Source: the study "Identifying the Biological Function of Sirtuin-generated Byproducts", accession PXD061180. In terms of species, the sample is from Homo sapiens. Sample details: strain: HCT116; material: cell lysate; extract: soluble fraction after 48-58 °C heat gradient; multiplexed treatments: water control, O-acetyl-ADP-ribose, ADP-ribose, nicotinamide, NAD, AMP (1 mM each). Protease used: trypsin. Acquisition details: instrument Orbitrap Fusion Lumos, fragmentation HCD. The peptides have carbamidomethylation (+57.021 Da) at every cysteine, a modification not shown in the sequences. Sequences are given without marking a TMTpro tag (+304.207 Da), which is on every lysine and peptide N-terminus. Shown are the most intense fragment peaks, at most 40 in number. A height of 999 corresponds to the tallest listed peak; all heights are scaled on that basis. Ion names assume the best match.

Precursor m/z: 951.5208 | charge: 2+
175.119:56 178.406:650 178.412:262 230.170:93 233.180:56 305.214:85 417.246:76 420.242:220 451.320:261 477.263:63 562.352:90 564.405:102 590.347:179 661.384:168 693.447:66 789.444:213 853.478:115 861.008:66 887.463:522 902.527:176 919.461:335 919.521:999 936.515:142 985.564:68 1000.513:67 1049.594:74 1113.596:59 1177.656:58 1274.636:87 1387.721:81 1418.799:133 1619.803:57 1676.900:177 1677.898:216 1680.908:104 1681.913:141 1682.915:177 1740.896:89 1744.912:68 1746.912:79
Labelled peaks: 451.320 [y1], 564.405 [y2], 693.447 [y3], 853.478 [y4], 1000.513 [y5], 1113.596 [y6], 420.242 [b1], 477.263 [b2], 590.347 [b3], 661.384 [b4], 789.444 [b5], 902.527 [b6], 936.515 [y5-CH4SO], 1049.594 [y6-CH4SO], 1177.656 [y7-CH4SO], 1418.799 [y10-CH4SO], 985.564 [b7-CH4SO], 1274.636 [b9-CH4SO], 1387.721 [b10-CH4SO], 562.352 [a3], 919.521 [parent-CH4SO²⁺], 305.214 [intact tag]
Call: DGLAQLM[Oxidation]CELK
Conf.: 99%
Close rivals: none
Modifications: oxidation on M7
Molecular formula: C69[13C]14H142N16[15N]4O25S2
Error: +1.2 ppm
Cleavages seen: 10 of 10
Protein's organism: Homo sapiens
Precursor neutral mass: 1901.027 Da
Order taken from the database: none